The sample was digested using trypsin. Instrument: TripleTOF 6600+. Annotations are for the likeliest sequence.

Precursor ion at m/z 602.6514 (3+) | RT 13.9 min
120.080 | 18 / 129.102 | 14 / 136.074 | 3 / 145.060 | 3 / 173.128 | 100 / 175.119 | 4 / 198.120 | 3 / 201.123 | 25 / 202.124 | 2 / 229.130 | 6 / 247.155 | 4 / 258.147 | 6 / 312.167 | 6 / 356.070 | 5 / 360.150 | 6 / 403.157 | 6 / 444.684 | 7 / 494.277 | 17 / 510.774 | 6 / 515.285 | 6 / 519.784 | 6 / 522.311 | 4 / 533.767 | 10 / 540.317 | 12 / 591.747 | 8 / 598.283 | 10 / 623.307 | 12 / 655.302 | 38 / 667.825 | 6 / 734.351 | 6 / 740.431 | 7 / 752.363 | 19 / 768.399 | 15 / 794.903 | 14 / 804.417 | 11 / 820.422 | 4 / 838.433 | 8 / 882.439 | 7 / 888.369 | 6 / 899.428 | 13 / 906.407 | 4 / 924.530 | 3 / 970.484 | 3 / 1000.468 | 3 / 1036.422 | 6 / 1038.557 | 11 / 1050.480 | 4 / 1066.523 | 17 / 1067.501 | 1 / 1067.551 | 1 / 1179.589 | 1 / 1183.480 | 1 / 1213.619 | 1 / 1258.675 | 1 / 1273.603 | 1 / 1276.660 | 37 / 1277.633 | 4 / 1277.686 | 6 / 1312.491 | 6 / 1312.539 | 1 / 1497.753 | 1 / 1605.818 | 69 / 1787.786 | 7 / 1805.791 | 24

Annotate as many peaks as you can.
598.283 y6; 655.302 y7; 768.399 y8; 882.439 y9; 1066.523 y11; 533.767 y11++; 1179.589 y12; 1276.660 y13; 1605.818 y17; 201.123 b2; 258.147 b3; 740.431 b8; 924.530 b10; 1038.557 b11; 519.784 b11++; 129.102 y1-H2O; 794.903 y17-NH3++; 510.774 b11-H2O++; 1277.686 b14-H2O; 173.128 a2; 145.060 int. GS; 136.074 imm. Y; 202.124 b2 13C

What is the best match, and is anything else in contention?
SIGGSKPLPSNLGSGGSYK (99%)

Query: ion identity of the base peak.
The signal at m/z 173.128 corresponds to a2, namely the first 2 residues (SI), charge 1+, minus CO.

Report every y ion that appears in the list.
y6, y7, y8, y9, y11, y12, y13 and y17.

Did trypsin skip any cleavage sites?
No site was missed.